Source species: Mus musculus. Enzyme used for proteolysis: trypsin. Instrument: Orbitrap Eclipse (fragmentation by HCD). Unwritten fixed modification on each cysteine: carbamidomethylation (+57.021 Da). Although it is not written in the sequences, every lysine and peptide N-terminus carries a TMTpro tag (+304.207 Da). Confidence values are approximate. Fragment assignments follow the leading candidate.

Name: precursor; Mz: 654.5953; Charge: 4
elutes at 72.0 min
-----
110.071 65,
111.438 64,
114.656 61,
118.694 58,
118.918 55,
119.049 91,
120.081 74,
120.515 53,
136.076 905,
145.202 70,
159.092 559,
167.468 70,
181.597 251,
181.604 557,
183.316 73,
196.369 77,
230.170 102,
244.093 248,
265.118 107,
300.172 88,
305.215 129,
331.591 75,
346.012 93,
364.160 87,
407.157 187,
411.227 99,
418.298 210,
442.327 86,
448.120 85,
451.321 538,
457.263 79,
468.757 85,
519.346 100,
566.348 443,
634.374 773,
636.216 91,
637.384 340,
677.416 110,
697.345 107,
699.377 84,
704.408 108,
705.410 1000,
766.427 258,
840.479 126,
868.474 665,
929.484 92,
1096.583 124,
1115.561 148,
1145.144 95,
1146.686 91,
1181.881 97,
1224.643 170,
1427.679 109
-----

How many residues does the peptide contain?
16 residues.

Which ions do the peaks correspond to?
Imm-Y = 136.076, Imm-W = 159.092, internal-DQ = 244.093, internal-LW = 300.172, cleaved tag = 305.215, internal-DQY = 407.157, b1 = 418.298, y1 = 451.321, b2 = 519.346, y2 = 566.348, b3 = 634.374, y3 = 637.384, a4 = 677.416, b4 = 705.410, y4 = 766.427, a5 = 840.479, b5 = 868.474, y5 = 929.484, b7 = 1096.583, y6 = 1115.561, b8 = 1224.643

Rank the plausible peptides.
{"ITDAYLDQYLWYEADK": "99%"}

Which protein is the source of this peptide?
Pre-mRNA-processing-splicing factor 8 (Prpf8, Q99PV0), residues 917 to 932.

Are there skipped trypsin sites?
None.

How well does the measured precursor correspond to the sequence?
The computed m/z is 654.5936; the error is therefore +2.6 ppm.